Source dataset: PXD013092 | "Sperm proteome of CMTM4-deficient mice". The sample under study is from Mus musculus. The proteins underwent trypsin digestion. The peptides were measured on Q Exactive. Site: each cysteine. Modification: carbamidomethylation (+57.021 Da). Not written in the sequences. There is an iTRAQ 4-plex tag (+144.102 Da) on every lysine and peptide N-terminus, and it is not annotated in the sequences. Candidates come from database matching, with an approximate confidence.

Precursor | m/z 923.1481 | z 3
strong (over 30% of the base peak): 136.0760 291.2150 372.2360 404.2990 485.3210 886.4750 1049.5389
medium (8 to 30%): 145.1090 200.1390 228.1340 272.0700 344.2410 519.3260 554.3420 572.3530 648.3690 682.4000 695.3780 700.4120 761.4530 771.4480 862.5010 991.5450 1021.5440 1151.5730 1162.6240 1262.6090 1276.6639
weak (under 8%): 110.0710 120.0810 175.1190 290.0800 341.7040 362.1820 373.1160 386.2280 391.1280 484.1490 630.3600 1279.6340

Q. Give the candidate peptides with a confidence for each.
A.
1. AGVLSQADYLNLVQCETLEDLK [0.99]

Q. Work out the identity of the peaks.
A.
- y1, 291.22
- y2, 404.30
- y3, 519.33
- y4, 648.37
- y5, 761.45
- y6, 862.50
- y7, 991.55
- y8, 1151.57
- y9, 1279.63
- b3, 372.24
- b4, 485.32
- b5, 572.35
- b6, 700.41
- b7, 771.45
- b8, 886.48
- b9, 1049.54
- b10, 1162.62
- b11, 1276.66
- y4-H2O, 630.36
- y9-NH3, 1262.61
- b5-H2O, 554.34
- b6-H2O, 682.40
- a3, 344.24
- a9, 1021.54
- LN-CO internal, 200.14
- LN internal, 228.13
- CE-H2O internal, 272.07
- CE internal, 290.08
- CET-H2O internal, 373.12
- CET internal, 391.13
- Y immonium, 136.08
- tag ion, 145.11

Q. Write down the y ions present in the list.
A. y1, y2, y3, y4, y5, y6, y7, y8 and y9.